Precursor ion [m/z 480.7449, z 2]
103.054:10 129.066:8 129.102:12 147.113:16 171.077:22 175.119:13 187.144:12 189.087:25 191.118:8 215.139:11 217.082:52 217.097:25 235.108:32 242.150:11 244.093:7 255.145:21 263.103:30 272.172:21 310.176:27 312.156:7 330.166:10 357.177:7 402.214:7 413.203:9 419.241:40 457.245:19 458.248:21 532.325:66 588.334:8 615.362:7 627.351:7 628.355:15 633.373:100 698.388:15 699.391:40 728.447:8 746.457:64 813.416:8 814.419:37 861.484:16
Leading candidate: FDAGIFYK
Match probability: 0.99
Modifications: none
Formula: C48H65N9O12
Mass error: -0.0 ppm
Cleavages seen: 6 of 7
Source protein: Chemotaxis protein CheV (cheV, A0AA86E1B3)
Residues: 295-302
Neutral mass: 959.475 Da
Residues whose order the peaks leave open: G4-I5
Identified fragments: {"a2": 235.108, "b2": 263.103, "y2": 310.176, "y3": 457.245, "y1": 147.113, "y6": 698.388, "y1-H2O": 129.102, "y7": 813.416, "y5": 627.351}

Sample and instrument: The study's record names Sulfurospirillum multivorans and Sulfurospirillum cavolei NBRC 109482. The digesting enzyme was trypsin. Instrument and fragmentation method: Orbitrap Fusion, HCD.